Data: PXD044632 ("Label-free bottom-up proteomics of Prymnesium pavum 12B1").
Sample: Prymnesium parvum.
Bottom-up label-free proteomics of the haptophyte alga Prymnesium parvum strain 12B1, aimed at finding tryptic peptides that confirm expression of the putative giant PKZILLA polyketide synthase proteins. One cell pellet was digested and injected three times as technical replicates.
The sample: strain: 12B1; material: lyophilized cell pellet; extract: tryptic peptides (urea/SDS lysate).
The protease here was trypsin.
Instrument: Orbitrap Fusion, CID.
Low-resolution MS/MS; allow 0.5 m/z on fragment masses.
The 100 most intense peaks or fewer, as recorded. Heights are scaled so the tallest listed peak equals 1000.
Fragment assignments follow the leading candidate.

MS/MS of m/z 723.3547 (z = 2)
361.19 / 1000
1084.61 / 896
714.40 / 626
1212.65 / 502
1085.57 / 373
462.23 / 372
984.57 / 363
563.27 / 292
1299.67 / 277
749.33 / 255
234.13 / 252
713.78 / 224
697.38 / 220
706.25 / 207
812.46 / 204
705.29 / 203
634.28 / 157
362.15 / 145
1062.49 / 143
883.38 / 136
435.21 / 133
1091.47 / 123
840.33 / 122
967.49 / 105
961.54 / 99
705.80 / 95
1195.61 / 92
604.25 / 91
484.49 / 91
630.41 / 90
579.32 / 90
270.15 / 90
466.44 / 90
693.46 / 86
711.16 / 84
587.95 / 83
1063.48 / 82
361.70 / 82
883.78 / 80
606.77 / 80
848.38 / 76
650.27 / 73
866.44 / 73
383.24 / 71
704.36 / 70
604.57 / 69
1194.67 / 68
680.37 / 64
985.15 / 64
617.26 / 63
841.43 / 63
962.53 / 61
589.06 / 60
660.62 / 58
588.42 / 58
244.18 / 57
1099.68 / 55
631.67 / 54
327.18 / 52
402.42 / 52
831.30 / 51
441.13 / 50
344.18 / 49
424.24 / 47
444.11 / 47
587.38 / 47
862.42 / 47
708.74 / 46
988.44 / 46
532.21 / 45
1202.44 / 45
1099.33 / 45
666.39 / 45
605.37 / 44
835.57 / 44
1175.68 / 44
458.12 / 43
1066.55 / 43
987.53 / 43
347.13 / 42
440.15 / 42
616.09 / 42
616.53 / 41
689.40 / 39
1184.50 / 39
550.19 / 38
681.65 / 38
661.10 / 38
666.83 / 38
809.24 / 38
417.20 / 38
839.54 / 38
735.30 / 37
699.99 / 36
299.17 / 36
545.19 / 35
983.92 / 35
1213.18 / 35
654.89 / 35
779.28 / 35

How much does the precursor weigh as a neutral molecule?
Neutral mass = 2 × (m/z − 1.00728) = 1444.695 Da.

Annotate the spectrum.
234.13 is y2; 327.18 is a3; 347.13 is y3; 462.23 is y4; 563.27 is y5; 617.26 is y6-NH3; 634.28 is y6; 680.37 is b6-NH3; 697.38 is b6; 714.40 is parent-H2O²⁺; 749.33 is y7; 812.46 is b7; 862.42 is y8; 866.44 is b8-NH3; 883.38 is b8; 967.49 is b9-NH3; 984.57 is b9; 1091.47 is y10; 1099.68 is b10; 1194.67 is b11-H2O; 1195.61 is b11-NH3; 1212.65 is b11; 1299.67 is b12

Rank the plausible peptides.
1. QLLDNLDATDLSQ (99%)

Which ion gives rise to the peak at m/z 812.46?
m/z 812.46 is identified as b7, representing the first 7 residues (QLLDNLD), charge 1+.

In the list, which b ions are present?
b6, b7, b8, b9, b10, b11 and b12.

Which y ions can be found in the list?
y2, y3, y4, y5, y6, y7, y8 and y10.